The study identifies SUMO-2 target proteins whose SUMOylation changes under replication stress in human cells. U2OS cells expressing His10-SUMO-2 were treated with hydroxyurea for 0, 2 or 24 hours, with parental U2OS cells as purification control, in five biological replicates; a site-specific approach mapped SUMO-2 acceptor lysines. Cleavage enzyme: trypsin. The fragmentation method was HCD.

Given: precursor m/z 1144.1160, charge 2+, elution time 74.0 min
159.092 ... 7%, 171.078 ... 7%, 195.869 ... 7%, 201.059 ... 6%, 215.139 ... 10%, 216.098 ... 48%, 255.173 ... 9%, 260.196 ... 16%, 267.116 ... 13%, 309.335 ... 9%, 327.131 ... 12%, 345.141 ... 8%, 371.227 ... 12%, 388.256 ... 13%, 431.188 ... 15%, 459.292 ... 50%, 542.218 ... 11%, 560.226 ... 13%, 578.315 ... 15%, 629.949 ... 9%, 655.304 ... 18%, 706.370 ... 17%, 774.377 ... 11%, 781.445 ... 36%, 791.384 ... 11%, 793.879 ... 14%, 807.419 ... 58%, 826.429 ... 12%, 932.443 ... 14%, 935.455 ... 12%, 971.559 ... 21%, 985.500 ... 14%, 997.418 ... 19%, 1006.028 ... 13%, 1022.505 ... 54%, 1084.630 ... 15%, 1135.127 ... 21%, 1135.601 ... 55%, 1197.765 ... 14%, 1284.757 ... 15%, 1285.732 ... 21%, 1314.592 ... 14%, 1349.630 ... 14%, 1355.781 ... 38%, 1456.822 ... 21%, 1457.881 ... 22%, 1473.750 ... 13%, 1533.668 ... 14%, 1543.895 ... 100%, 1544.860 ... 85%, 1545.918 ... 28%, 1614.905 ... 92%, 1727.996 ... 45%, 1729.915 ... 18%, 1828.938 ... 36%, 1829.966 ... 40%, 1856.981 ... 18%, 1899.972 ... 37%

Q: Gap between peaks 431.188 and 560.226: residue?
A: Here the gap is 129.038, a match for glutamate (E) with its residue mass of 129.043.

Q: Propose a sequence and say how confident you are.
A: {"SQNTELASTASLLREQVAQLK": 0.99}

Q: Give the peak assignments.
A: 216.098 b2, 260.196 y2, 327.131 internal NTE-H2O, 345.141 internal NTE, 371.227 y3-NH3, 388.256 y3, 431.188 b4, 459.292 y4, 542.218 b5-H2O, 560.226 b5, 655.304 b6-H2O, 932.443 b9, 971.559 y8, 1084.630 y9, 1135.127 p-H2O++, 1135.601 p-NH3++, 1284.757 y11, 1355.781 y12, 1456.822 y13, 1543.895 y14, 1614.905 y15, 1727.996 y16, 1828.938 b17, 1899.972 b18